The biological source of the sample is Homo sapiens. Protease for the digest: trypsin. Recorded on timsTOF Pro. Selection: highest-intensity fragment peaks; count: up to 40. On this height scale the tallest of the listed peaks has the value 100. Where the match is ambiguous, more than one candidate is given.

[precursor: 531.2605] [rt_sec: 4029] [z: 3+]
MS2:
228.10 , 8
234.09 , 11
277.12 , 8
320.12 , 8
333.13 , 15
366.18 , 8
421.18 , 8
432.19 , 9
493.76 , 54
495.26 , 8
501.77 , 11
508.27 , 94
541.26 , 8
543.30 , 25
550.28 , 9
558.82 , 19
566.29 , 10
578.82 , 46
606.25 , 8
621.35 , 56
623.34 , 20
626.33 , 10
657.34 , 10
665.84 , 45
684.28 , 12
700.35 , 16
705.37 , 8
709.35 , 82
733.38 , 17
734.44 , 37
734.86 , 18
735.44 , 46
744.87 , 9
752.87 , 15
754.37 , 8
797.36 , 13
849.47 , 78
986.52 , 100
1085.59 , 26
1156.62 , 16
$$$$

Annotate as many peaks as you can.
508.27 = y3; 621.35 = y4; 734.44 = y5; 849.47 = y6; 986.52 = y7; 493.76 = y7++; 1085.59 = y8; 543.30 = y8++; 1156.62 = y9; 578.82 = y9++; 665.84 = y10++; 709.35 = y11++; 752.87 = y12++; 606.25 = b6; 700.35 = y11-H2O++; 432.19 = internal SC[Propionamide]AV

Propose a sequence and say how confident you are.
* SSSC[Propionamide]AVHDLIFWR	confident

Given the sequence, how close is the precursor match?
Calculated m/z 531.2610 implies an error of -1.0 ppm.